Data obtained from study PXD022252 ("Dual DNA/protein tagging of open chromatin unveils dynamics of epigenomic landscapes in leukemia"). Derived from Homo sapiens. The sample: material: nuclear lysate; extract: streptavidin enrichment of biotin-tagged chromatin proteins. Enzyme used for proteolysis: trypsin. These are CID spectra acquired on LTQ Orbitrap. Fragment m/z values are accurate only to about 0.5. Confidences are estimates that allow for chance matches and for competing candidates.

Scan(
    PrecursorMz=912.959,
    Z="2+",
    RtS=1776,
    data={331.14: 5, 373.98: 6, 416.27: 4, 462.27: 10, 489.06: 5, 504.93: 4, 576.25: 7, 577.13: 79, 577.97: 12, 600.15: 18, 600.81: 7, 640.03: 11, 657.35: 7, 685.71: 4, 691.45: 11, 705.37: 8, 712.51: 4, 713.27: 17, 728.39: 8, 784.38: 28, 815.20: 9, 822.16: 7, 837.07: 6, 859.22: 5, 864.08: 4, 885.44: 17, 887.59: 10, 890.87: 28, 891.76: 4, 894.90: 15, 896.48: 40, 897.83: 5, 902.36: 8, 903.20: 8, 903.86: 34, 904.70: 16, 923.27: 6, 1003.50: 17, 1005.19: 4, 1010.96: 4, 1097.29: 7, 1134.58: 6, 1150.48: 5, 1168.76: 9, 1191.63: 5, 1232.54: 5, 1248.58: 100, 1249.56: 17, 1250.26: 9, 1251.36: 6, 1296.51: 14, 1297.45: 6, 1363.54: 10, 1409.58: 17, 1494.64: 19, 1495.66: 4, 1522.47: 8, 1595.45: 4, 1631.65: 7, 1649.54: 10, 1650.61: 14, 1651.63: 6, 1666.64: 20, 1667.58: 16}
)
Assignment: [TMT6plex]-TMDNMTSSAQIIQR
Reliability: 99%
Formula: C71[13C]4H130N21[15N]O26S2
Backbone bonds with an ion: 11 of 13
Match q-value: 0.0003
Protein: RNA-binding protein 7 (RBM7, Q9Y580)
Peak assignments: {"331.14": "b1", "416.27": "y3", "462.27": "b2", "577.13": "b3", "577.97": "b3 iso1", "657.35": "y5", "691.45": "b4", "728.39": "y6", "822.16": "b5", "885.44": "y8-NH3", "902.36": "y8", "903.86": "prec-H2O++", "923.27": "b6", "1003.50": "y9", "1097.29": "b8", "1134.58": "y10", "1150.48": "b9-H2O", "1248.58": "y11", "1249.56": "y11 iso1", "1296.51": "b10", "1297.45": "b10 iso1", "1363.54": "y12", "1409.58": "b11", "1494.64": "y13", "1495.66": "y13 iso1", "1650.61": "b13", "1651.63": "b13 iso1"}